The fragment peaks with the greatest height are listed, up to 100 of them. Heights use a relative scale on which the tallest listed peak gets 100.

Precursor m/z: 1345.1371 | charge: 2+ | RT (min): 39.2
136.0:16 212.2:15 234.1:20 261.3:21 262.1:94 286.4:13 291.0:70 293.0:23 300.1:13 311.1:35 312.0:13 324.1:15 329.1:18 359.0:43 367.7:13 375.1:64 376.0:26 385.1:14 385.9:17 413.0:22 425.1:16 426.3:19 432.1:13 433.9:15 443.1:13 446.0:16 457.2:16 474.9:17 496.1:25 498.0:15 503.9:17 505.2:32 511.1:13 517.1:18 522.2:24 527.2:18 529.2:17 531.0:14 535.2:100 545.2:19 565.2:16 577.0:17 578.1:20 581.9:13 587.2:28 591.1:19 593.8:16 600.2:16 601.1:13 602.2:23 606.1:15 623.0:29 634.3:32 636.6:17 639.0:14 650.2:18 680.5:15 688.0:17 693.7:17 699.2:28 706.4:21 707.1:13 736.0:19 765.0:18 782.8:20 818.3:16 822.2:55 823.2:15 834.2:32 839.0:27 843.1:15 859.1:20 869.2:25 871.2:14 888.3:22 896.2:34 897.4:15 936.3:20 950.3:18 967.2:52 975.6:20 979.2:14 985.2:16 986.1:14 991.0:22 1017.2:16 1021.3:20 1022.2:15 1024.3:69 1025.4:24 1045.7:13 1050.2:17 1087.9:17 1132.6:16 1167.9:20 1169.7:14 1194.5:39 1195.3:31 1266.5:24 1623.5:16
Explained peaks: 136.0 = immonium Y; 234.1 = y2; 262.1 = b2; 291.0 = y3; 375.1 = b3; 535.2 = y5; 634.3 = y6; 822.2 = y8; 823.2 = y8 isotope; 896.2 = b7; 936.3 = y9-NH3; 950.3 = b8-NH3; 967.2 = b8; 1024.3 = y10; 1025.4 = y10 isotope; 1194.5 = y12; 1195.3 = y12 isotope; 1623.5 = y17
Likeliest peptide: FNLYQDDAVTGEAAGIAMGMVMLGSK (prob. 99%)
Precursor mass error: -0.0 ppm
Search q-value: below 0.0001
Observed mass: 2688.260 Da
Residues the ladder does not order: F1-N2, Y4-D7, T10-A14, G15-I16, A17-M18, G19-M20, M22-L23, S25-K26

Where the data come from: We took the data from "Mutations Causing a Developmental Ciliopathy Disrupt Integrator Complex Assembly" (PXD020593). The study covers Drosophila melanogaster and Homo sapiens. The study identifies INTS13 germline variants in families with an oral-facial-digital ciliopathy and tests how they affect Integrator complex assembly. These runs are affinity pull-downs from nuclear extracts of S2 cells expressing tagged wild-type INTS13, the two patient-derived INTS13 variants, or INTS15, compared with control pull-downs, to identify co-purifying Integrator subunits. Sample details: strain: S2. The proteins were cleaved with trypsin. Spectrometer: Orbitrap Fusion. MS2 resolution: low (0.5 m/z tolerance).